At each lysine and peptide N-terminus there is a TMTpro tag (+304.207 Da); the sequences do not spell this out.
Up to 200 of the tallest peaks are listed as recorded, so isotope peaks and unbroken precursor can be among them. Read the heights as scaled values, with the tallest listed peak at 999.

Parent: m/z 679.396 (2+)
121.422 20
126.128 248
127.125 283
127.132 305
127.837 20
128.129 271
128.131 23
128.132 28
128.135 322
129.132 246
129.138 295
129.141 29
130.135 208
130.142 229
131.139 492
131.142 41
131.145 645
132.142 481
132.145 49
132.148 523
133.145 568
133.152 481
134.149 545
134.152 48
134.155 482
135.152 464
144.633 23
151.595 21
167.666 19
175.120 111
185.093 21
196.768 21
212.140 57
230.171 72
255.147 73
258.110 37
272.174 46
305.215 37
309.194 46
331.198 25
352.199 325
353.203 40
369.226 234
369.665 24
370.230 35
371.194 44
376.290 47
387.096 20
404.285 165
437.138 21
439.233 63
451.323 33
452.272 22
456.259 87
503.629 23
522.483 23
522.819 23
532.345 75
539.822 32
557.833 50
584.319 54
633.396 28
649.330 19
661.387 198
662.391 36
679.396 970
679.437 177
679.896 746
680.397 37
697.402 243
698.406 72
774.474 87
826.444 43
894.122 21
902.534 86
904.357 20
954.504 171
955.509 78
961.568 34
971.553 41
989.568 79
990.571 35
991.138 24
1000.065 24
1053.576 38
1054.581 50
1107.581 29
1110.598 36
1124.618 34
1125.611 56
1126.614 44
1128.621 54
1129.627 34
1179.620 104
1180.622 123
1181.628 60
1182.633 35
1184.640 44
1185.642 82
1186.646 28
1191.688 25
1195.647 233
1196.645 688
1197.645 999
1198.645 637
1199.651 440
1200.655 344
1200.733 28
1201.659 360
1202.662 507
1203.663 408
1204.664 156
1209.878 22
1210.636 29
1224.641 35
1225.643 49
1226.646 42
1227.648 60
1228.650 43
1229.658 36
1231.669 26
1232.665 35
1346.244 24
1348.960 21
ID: VQELQSPPR (confident, 99%)
Modified residues: only the fixed ones
Formula: C53[13C]7H101N15[15N]2O18
Monoisotopic mass: 1356.7686 Da
Neutral mass: 1356.777 Da
Residues the ladder does not order: none
Peak annotations:
126.128  tag reporter
127.125  tag reporter
127.132  tag reporter
128.129  tag reporter
128.131  tag reporter
128.132  tag reporter
128.135  tag reporter
129.132  tag reporter
129.138  tag reporter
129.141  tag reporter
130.135  tag reporter
130.142  tag reporter
131.139  tag reporter
131.142  tag reporter
131.145  tag reporter
132.142  tag reporter
132.145  tag reporter
132.148  tag reporter
133.145  tag reporter
133.152  tag reporter
134.149  tag reporter
134.152  tag reporter
134.155  tag reporter
135.152  tag reporter
175.120  y1
255.147  y2-NH3
272.174  y2
305.215  intact tag
352.199  y3-NH3
353.203  y3-NH3 13C
369.226  y3
370.230  y3 13C
371.194  internal QEL
376.290  a1
404.285  b1
439.233  y4-NH3
456.259  y4
532.345  b2
584.319  y5
633.396  a3
661.387  b3
662.391  b3 13C
679.396  prec++
679.896  prec++ 13C
680.397  prec++ 13C2
697.402  y6
698.406  y6 13C
774.474  b4
826.444  y7
902.534  b5
954.504  y8
955.509  y8 13C
961.568  a6
971.553  b6-H2O
989.568  b6
990.571  b6 13C

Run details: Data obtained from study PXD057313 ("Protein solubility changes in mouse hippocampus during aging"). This sample is of Mus musculus origin. The sample: run type: fraction series; material: hippocampus; fraction: 34. The peptides come from proteins digested with trypsin. Spectra were recorded on Orbitrap Exploris 480 using HCD fragmentation.